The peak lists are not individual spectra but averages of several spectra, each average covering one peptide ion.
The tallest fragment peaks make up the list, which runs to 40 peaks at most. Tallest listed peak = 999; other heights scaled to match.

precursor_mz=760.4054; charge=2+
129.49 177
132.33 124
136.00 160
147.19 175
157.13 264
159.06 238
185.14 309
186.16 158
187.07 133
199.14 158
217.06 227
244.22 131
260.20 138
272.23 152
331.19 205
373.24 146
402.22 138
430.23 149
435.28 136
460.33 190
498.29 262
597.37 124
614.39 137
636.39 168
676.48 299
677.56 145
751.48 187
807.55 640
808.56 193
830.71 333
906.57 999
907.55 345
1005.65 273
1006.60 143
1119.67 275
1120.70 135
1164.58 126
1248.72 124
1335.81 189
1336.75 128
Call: LASENVVMSESILK
Confidence: 0.99
Elemental formula: C65H114N16O23S; Intensity explained: 70%; Bond coverage: 10 of 13
What each peak is: 147.19 [y1] | 260.20 [y2] | 460.33 [y4] | 676.48 [y6] | 807.55 [y7] | 906.57 [y8] | 1005.65 [y9] | 1119.67 [y10] | 1248.72 [y11] | 1335.81 [y12] | 185.14 [b2] | 272.23 [b3] | 614.39 [b6] | 498.29 [b5-NH3] | 597.37 [b6-NH3] | 157.13 [a2] | 244.22 [a3] | 373.24 [a4 or y3] | 751.48 [parent-H2O++] | 677.56 [y6 isotope] | 808.56 [y7 isotope] | 907.55 [y8 isotope] | 1006.60 [y9 isotope] | 1120.70 [y10 isotope] | 1336.75 [y12 isotope]

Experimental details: The analysed material came from Zea mays. How were the ions fragmented? By HCD. The fragment scans are low resolution (about ±0.5 m/z).